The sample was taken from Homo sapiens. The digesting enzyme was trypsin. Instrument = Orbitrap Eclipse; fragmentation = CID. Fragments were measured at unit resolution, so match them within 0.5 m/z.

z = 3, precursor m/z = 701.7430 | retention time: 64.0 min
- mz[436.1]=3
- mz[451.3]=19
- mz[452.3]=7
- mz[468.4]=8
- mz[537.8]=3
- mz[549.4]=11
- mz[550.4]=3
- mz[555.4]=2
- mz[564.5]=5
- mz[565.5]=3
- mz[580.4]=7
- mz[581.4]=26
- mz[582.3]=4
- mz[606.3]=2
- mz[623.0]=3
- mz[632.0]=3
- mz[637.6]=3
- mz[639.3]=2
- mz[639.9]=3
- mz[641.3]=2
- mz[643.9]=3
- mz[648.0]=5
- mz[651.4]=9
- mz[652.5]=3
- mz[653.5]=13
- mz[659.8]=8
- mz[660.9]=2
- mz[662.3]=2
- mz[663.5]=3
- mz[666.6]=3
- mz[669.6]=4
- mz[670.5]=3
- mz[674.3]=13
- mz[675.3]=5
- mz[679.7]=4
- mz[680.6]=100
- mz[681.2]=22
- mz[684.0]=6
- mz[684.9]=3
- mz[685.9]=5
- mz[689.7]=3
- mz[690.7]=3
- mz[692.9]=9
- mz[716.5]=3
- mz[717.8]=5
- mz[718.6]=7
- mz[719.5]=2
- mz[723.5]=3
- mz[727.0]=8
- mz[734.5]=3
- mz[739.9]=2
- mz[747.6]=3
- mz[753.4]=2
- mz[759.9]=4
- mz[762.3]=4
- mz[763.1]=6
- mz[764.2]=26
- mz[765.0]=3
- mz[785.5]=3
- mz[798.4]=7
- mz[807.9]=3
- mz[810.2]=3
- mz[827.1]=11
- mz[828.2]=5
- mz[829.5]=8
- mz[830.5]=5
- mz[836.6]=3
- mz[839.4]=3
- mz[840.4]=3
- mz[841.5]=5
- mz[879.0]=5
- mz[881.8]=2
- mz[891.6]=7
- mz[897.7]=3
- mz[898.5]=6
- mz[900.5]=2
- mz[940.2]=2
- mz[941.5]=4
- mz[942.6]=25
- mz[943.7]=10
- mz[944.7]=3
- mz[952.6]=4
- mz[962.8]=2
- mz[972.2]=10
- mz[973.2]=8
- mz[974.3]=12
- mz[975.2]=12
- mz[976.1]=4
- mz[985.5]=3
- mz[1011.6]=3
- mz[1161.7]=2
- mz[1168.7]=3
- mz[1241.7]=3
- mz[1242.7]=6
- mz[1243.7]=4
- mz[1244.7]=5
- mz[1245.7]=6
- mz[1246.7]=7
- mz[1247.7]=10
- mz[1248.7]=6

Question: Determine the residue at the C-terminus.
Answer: Lysine [K].

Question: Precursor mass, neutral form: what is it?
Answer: Taking the proton mass 1.00728 off the m/z and then multiplying by 3 gives 2102.207 Da.

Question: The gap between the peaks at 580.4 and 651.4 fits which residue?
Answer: The residue mass of alanine (A) is 71.0, which matches the gap of 71.0.

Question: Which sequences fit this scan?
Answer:
1) (+304.21)-QLLGLLPEHM(+15.99)AEK(+304.21) (99%)

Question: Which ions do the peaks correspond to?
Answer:
  451.3 y1
  580.4 y2
  651.4 y3
  798.4 y4
  1161.7 y7
  581.4 y7^2+
  716.5 b4
  829.5 b5
  942.6 b6
  1168.7 b8
  653.5 b9^2+
  827.1 b12^2+ or y12-18^2+
  452.3 y1 isotope
  652.5 y3 isotope
  830.5 b5 isotope
  943.7 b6 isotope

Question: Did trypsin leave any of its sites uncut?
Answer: No missed cleavages.

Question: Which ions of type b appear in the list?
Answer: b4, b5, b6, b8 and b9.

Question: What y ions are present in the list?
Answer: y1, y2, y3, y4 and y7.